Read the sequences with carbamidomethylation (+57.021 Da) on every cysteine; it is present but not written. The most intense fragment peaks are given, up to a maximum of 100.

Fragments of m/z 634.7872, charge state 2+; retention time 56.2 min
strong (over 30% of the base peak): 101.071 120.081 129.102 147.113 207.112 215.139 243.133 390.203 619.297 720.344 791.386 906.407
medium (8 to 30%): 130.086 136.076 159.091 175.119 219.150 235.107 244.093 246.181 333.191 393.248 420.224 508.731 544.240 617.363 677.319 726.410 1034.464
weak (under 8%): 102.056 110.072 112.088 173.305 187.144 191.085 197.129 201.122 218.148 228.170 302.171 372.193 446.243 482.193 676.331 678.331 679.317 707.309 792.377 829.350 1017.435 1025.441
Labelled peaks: 101.071 = imm Q | 112.088 = imm R-NH3 | 120.081 = imm F | 175.119 = y1 | 207.112 = a2 | 235.107 = b2 | 508.731 = y9-H2O++ | 619.297 = y5 | 720.344 = y6 | 791.386 = y7 | 906.407 = y8 | 1017.435 = y9-NH3 | 1034.464 = y9
ID: SFQDATGCNIR [0.99]
PTMs: only the fixed ones
Monoisotopic mass: 1267.5615 Da
Precursor mass error: -1.3 ppm
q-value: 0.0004
Neutral mass: 1267.560 Da

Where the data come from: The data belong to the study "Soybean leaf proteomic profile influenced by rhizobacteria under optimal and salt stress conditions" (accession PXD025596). In terms of species, the sample is from Glycine max. The sample: material: leaf; setting: growth chamber, vermiculite; time: 28 days after planting. Digestion: trypsin. The experiment used Q Exactive HF as its mass spectrometer.